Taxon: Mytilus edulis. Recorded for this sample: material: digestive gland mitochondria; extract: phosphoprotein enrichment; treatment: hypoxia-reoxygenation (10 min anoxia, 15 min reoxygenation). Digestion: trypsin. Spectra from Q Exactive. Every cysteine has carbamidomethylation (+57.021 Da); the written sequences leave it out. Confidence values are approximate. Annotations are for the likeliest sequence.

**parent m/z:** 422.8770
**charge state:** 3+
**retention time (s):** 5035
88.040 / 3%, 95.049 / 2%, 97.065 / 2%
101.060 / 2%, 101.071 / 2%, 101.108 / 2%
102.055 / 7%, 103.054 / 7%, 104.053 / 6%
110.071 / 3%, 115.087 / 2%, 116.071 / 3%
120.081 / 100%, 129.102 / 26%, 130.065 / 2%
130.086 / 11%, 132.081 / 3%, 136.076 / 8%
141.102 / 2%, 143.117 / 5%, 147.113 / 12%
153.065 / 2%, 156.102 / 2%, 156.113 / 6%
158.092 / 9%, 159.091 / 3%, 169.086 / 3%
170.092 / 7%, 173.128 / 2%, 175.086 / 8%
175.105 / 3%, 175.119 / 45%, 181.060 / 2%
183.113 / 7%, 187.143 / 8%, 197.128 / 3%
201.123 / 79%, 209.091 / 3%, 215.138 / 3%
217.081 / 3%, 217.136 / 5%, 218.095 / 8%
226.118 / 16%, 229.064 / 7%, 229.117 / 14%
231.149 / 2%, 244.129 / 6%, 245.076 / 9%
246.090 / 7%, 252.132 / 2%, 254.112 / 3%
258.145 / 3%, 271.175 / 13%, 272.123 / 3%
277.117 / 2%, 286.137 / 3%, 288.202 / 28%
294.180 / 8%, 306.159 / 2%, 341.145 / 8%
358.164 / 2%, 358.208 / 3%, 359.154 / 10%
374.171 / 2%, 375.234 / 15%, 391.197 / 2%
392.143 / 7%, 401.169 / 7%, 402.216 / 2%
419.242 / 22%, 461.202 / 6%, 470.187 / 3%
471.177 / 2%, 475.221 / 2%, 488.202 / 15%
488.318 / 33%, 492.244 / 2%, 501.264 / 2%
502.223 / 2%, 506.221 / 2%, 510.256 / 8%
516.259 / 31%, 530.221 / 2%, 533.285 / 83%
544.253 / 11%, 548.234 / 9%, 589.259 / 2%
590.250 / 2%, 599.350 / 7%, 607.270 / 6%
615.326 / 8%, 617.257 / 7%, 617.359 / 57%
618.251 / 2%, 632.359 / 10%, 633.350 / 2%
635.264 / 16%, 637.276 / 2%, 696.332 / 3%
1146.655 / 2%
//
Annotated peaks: 88.040 -> a1; 101.108 -> imm. K; 102.055 -> imm. E; 104.053 -> imm. M; 120.081 -> imm. F; 158.092 -> y1-NH3; 175.119 -> y1; 217.081 -> int(DE-CO); 218.095 -> int(NM-CO); 226.118 -> b2-H2O; 244.129 -> b2; 245.076 -> int(DE); 246.090 -> int(NM); 271.175 -> y2-NH3; 277.117 -> int(EF); 288.202 -> y2; 341.145 -> b3-H2O; 359.154 -> b3; 392.143 -> int(DEF); 402.216 -> y3-NH3; 419.242 -> y3; 470.187 -> b4-H2O; 488.202 -> b4; 516.259 -> y4-NH3; 533.285 -> y4; 607.270 -> a5; 615.326 -> y5-NH3; 617.257 -> b5-H2O; 632.359 -> y5; 635.264 -> b5
Possible peptides: {"DKDEFVNMLR": "99%"}
Modified residues: none
Theoretical neutral mass: 1265.6074 Da
Matched intensity: 51%
Cleavages seen: 8 of 9
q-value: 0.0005
Measured neutral mass: 1265.609 Da